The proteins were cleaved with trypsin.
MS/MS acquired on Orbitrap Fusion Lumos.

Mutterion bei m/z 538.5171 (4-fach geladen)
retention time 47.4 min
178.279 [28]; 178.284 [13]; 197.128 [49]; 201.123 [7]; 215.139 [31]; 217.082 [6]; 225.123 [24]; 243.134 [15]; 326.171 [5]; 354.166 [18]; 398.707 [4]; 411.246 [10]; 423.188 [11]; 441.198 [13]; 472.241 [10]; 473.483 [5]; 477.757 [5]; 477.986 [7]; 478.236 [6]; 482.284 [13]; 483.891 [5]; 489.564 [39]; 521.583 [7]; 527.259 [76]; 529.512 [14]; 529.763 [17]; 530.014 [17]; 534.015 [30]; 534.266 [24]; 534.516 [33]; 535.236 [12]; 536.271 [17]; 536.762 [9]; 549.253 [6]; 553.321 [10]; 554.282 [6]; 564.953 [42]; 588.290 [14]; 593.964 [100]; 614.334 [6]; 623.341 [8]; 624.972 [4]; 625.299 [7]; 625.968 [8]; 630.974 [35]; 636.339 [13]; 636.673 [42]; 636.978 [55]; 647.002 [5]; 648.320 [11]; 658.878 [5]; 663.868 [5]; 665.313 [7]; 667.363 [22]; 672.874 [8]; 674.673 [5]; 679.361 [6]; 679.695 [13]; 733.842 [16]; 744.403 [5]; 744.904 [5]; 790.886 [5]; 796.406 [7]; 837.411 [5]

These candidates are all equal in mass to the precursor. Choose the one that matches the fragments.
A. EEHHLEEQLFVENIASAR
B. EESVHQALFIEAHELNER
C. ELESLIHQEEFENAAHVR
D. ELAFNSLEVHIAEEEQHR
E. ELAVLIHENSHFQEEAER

(C)
Compare the matched b and y ions: 1 for A, 1 for B, 17 for C, 3 for D and 3 for E.

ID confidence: near certain, 99%
Marked peaks: 411.246 [y3], 482.284 [y4], 553.321 [y5], 667.363 [y6], 796.406 [y7], 398.707 [y7^2], 472.241 [y8^2], 536.762 [y9^2], 665.313 [y11^2], 733.842 [y12^2], 489.564 [y12^3], 527.259 [y13^3], 564.953 [y14^3], 593.964 [y15^3], 636.978 [y16^3], 477.986 [y16^4], 674.673 [y17^3], 243.134 [b2], 225.123 [b2-18], 354.166 [b3-18], 441.198 [b4-18], 554.282 [b5-18], 215.139 [a2], 534.015 [precursor-18^4], 534.266 [precursor-17^4], 201.123 [SL internal], 217.082 [ES internal], 478.236 [y16^4+i], 534.516 [precursor-17^4+i]